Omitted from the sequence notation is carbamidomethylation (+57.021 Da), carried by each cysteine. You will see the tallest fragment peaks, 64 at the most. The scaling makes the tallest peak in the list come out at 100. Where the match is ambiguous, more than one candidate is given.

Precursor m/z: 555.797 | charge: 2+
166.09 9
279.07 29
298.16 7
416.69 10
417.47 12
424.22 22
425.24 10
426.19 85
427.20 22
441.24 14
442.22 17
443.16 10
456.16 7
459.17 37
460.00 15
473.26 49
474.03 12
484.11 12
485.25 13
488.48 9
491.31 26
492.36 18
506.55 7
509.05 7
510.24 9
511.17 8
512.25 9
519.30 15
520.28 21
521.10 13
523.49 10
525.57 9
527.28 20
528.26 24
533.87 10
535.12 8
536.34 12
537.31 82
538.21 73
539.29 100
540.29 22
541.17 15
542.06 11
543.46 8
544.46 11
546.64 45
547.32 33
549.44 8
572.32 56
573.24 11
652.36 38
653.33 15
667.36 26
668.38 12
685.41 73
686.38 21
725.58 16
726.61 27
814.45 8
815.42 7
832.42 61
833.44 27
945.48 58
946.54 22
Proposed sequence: TQTGALIM[Oxidation]IF
Confidence: very high, 99%
PTMs: oxidation on M8 | Calculated mass: 1109.5791 Da | Backbone bonds with an ion: 5 of 9 | Precursor neutral mass: 1109.579 Da | Residues whose order the peaks leave open: T1-A5
Peak identities: 166.09 (y1), 279.07 (y2), 426.19 (y3), 427.20 (y3+i), 441.24 (b5-H2O), 442.22 (b5-NH3), 459.17 (b5), 460.00 (b5+i), 539.29 (y4), 540.29 (y4+i), 546.64 (precursor-H2O²⁺), 572.32 (b6), 573.24 (b6+i), 652.36 (y5), 653.33 (y5+i), 667.36 (b7-H2O), 685.41 (b7), 686.38 (b7+i), 814.45 (b8-H2O), 832.42 (b8), 833.44 (b8+i), 945.48 (b9), 946.54 (b9+i)

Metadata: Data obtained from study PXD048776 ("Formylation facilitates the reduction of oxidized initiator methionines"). Taxon: Escherichia coli. The sample: method: C18 nanoLC, Orbitrap Fusion Lumos, positive mode, DDA CID. Proteolysis: trypsin. Fragmentation used: CID. Fragment m/z values are accurate only to about 0.5.